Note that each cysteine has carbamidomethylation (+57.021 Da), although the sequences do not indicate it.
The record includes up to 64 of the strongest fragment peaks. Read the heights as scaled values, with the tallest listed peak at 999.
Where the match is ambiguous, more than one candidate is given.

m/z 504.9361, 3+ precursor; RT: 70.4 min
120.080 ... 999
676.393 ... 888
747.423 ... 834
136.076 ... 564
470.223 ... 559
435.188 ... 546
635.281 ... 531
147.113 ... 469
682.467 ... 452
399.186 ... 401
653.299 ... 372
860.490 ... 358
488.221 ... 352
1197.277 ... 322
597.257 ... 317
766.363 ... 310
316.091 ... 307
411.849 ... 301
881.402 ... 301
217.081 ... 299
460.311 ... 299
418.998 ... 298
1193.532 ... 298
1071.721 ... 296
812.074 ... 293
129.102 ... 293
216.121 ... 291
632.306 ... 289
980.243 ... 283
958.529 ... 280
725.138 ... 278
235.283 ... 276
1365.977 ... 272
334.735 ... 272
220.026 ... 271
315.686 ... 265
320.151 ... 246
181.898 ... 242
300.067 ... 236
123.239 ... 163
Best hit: [Formyl]-KYDAFLASESLIK
Assignment confidence: moderate, 80%
Measured neutral mass: 1511.786 Da
Assignments: Imm-F 120.080; a1 129.102; Imm-Y 136.076; y1 147.113; int SE 217.081; b3 435.188; y4 460.311; b4-H2O 488.221; b5-H2O 635.281; b5 653.299; y6 676.393; y7 747.423; b6 766.363

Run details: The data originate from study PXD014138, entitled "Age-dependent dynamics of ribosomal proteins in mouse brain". Origin (species): Mus musculus. The sample: strain: CD-1 IGS. The digestion used trypsin. Instrument: Orbitrap Fusion.